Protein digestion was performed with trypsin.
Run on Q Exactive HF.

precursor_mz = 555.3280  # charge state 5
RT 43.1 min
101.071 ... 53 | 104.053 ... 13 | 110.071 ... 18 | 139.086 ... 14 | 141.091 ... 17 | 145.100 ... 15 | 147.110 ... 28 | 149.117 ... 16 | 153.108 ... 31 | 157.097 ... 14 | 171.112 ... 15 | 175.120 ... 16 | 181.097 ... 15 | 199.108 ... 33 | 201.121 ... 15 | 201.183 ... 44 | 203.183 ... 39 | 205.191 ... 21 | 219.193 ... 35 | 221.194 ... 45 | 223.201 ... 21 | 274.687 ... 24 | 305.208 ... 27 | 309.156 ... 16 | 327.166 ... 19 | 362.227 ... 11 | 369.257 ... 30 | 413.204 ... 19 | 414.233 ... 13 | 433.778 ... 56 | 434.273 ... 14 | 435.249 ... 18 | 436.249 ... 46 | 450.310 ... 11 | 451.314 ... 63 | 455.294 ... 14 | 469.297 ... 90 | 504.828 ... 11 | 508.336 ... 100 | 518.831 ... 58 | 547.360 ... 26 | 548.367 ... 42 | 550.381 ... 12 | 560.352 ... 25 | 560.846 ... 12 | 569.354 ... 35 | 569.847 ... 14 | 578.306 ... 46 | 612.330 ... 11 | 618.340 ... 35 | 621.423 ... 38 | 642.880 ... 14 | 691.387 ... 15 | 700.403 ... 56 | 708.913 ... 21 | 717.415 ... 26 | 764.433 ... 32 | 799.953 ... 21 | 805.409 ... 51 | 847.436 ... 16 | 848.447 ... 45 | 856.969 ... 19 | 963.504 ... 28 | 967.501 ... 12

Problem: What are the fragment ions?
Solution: {"y1": 451.314, "y2": 508.336, "y3": 621.423, "b1++": 369.257, "b2++": 433.778, "b3++": 469.297, "b4++": 518.831, "b5++": 569.354, "b6++": 642.880, "b7++": 700.403, "b8++": 764.433, "b9++": 799.953, "b10++": 856.969, "b5-H2O++": 560.352, "b5-NH3++": 560.846, "b10-NH3++": 848.447, "int(PTQ-H2O)": 309.156, "int(PTQ)": 327.166, "Q immonium": 101.071, "whole tag": 305.208}

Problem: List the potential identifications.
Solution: (+304.21)-K(+304.21)EAVTFDQANPTQILGK(+304.21)
Match confidence: high, 99%
Not ruled out: nothing close

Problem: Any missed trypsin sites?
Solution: Count: 1. Location: after K1.

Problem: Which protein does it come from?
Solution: Phospholipase A-2-activating protein (PLAA, A0A452ENB2), residues 539 to 555; number of other genes with the same peptide: 2.

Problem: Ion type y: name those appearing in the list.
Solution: y1, y2 and y3.